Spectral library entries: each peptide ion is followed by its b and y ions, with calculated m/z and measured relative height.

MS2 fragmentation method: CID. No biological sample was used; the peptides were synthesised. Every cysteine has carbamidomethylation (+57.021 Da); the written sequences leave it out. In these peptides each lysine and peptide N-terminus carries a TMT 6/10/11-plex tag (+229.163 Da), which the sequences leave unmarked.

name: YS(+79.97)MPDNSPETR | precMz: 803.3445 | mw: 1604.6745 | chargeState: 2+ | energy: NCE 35
m/z          Relative     label
276.167      0.250        y2+
393.234      0.220        b1+
458.212      0.020        y8++
502.262      0.190        y4+
523.732      0.010        y9++
560.232      0.140        b2+
589.294      0.150        y5+
607.231      0.020        y10++
691.272      0.180        b3+
703.337      1.000        y6+
788.325      0.150        b4+
818.364      0.030        y7+
903.352      0.520        b5+
915.417      0.820        y8+
1017.395     0.160        b6+
1046.457     0.780        y9+
1104.427     0.040        b7+
1201.480     0.010        b8+
1213.455     0.060        y10+
1330.522     0.150        b9+
1431.570     0.030        b10+

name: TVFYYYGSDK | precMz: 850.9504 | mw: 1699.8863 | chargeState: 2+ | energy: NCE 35
m/z          Relative     label
331.218      0.190        b1+
376.276      1.000        y1+
430.286      0.200        b2+
481.245      0.020        y6++
491.303      0.080        y2+
562.777      0.040        y7++
577.355      0.380        b3+
578.335      0.150        y3+
635.356      0.310        y4+
636.311      0.130        y8++
685.845      0.080        y9++
740.418      0.330        b4+
798.419      0.720        y5+
903.481      0.300        b5+
961.483      0.410        y6+
1066.545     0.200        b6+
1123.566     0.060        b7+
1124.546     0.390        y7+
1210.598     0.050        b8+
1271.615     0.340        y8+
1325.625     0.610        b9+
1370.683     0.170        y9+

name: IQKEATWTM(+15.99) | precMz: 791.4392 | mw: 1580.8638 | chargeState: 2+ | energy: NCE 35
m/z          Relative     label
267.101      0.060        y2+
343.254      0.140        b1+
453.180      0.060        y3+
471.313      0.080        b2+
479.310      0.380        b4++
514.829      0.280        b5++
554.228      0.020        y4+
556.286      0.160        y7++
565.353      0.450        b6++
625.265      0.020        y5+
658.392      0.620        b7++
708.916      1.000        b8++
754.308      0.010        y6+
828.571      0.080        b3+
957.613      0.150        b4+
1028.651     0.190        b5+
1111.566     0.070        y7+
1129.698     0.210        b6+
1239.624     0.080        y8+
1315.777     0.090        b7+
1416.825     0.020        b8+

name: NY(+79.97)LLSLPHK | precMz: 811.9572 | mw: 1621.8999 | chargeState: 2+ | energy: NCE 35
m/z          Relative     label
344.213      0.030        b1+
376.276      0.230        y1+
513.335      0.080        y2+
587.243      0.050        b2+
610.387      1.000        y3+
700.327      0.150        b3+
723.471      0.120        y4+
813.411      0.030        b4+
900.443      0.030        b5+
923.588      0.070        y6+
1013.527     0.130        b6+
1036.672     0.040        y7+
1247.639     0.080        b8+
1279.701     0.010        y8+

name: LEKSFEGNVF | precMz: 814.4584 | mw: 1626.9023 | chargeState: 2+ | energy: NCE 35
m/z          Relative     label
343.254      0.020        b1+
472.297      0.040        b2+
532.331      0.060        b5++
596.853      0.360        b6++
625.363      0.090        b7++
682.385      1.000        b8++
731.919      0.590        b9++
799.362      0.010        y7+
829.555      0.020        b3+
916.587      0.010        b4+
1063.655     0.020        b5+
1156.620     0.050        y8+
1192.698     0.030        b6+
1249.719     0.020        b7+
1285.663     0.030        y9+
1363.762     0.010        b8+

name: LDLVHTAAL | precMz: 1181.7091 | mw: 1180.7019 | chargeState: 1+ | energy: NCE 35
m/z          Relative     label
343.254      0.010        b1+
458.281      0.390        b2+
512.283      0.030        y5+
571.365      0.370        b3+
670.434      0.760        b4+
724.435      0.030        y7+
807.493      0.520        b5+
839.462      0.040        y8+
908.540      0.390        b6+
979.577      0.630        b7+
1050.615     1.000        b8+

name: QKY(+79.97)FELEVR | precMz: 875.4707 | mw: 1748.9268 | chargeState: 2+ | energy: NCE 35
m/z          Relative     label
274.187      0.430        y2+
358.229      0.080        b1+
403.230      0.170        y3+
516.314      0.510        y4+
518.231      0.030        y7++
553.296      0.030        b4++
617.817      0.110        b5++
645.357      0.180        y5+
674.359      0.140        b6++
696.860      0.210        y8++
715.487      0.190        b2+
738.881      0.790        b7++
788.415      0.690        b8++
792.425      0.190        y6+
958.516      0.080        b3+
1035.455     0.140        y7+
1105.585     0.070        b4+
1234.627     0.640        b5+
1347.711     0.220        b6+
1392.713     0.110        y8+
1476.754     1.000        b7+
1575.822     0.450        b8+

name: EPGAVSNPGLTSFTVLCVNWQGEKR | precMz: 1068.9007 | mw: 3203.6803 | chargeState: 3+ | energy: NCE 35
m/z          Relative     label
331.213      0.040        y3++
359.213      0.150        b1+
513.287      0.020        b3+
516.793      0.020        y6++
532.377      0.060        y2+
573.815      0.020        y7++
584.324      0.080        b4+
623.349      0.020        y8++
661.419      0.030        y3+
683.393      0.100        b5+
703.364      0.040        y9++
718.441      0.050        y4+
759.906      0.050        y10++
770.425      0.040        b6+
809.440      0.040        y11++
846.500      0.040        y5+
859.964      0.030        y12++
884.468      0.240        b7+
933.498      0.040        y13++
977.014      0.050        y14++
981.520      0.030        b8+
1027.538     0.150        y15++
1032.579     0.100        y6+
1038.542     0.140        b9+
1084.080     0.010        y16++
1112.591     0.030        y17++
1146.622     0.090        y7+
1151.626     0.080        b10+
1161.117     0.400        y18++
1218.139     0.050        y19++
1245.690     0.060        y8+
1252.673     0.050        b11+
1261.655     0.190        y20++
1311.189     0.030        y21++
1339.706     0.020        b12+
1346.708     0.040        y22++
1375.218     0.030        y23++
1405.721     0.140        y9+
1423.745     1.000        y24++
1486.774     0.030        b13+
1515.792     0.150        b24++
1518.805     0.110        y10+
1587.822     0.010        b14+
1617.873     0.040        y11+
1686.890     0.020        b15+
1718.921     0.050        y12+
1799.974     0.010        b16+
1865.989     0.020        y13+
1953.021     0.020        y14+

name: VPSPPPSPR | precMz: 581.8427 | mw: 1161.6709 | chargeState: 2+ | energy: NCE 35
m/z          Relative     label
325.685      0.020        y6++
329.239      0.450        b1+
513.323      0.050        b3+
650.362      0.060        y6+
737.394      0.010        y7+
804.482      0.010        b6+
834.447      1.000        y8+
891.514      0.040        b7+

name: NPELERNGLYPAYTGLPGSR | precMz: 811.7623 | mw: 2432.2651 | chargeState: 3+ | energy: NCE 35
m/z          Relative     label
344.213      0.214        b1+
416.225      0.119        y4+
484.772      0.048        b6++
509.769      0.048        y10++
529.309      0.024        y5+
541.793      0.071        b7++
570.308      0.214        b3+
586.331      0.119        y6+
591.301      0.048        y11++
626.846      0.238        b9++
647.843      0.048        y12++
676.354      0.190        y13++
683.393      0.143        b4+
687.378      0.143        y7+
708.378      0.357        b10++
733.375      0.190        y14++
756.904      0.095        b11++
792.423      0.286        b12++
850.442      0.143        y8+
873.954      0.071        b13++
875.947      0.048        y16++
921.479      0.143        y9+
924.478      0.119        b14++
932.489      0.405        y17++
952.989      0.262        b15++
968.536      0.048        b6+
997.010      0.095        y18++
1009.531     0.381        b16++
1018.532     0.476        y10+
1045.537     1.000        y19++
1086.568     0.048        b18++
1130.084     0.381        b19++
1139.601     0.738        b8+
1181.595     0.095        y11+
1252.685     0.048        b9+
1351.700     0.048        y13+
1415.748     0.071        b10+
1465.743     0.119        y14+

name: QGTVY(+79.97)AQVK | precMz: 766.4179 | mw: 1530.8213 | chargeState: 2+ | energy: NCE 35
m/z          Relative     label
337.724      0.010        y4++
358.229      0.550        b1+
376.276      0.970        y1+
415.250      0.190        b2+
459.238      0.020        y5++
475.344      0.410        y2+
508.773      0.010        y6++
516.298      0.240        b3+
587.807      0.080        y8++
603.403      0.170        y3+
615.366      0.280        b4+
674.440      0.270        y4+
858.396      0.120        b5+
917.469      0.400        y5+
929.433      0.100        b6+
1016.538     0.280        y6+
1057.492     0.210        b7+
1117.586     0.190        y7+
1156.560     1.000        b8+
1174.607     0.490        y8+

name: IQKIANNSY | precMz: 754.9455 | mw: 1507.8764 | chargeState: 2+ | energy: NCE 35
m/z          Relative     label
343.254      0.150        b1+
471.313      0.430        b2+
506.850      0.290        b5++
563.871      0.380        b6++
620.893      0.640        b7++
664.409      1.000        b8++
681.320      0.020        y6+
828.571      0.140        b3+
941.655      0.140        b4+
1012.692     0.150        b5+
1038.578     0.120        y7+
1126.735     0.060        b6+
1166.637     0.250        y8+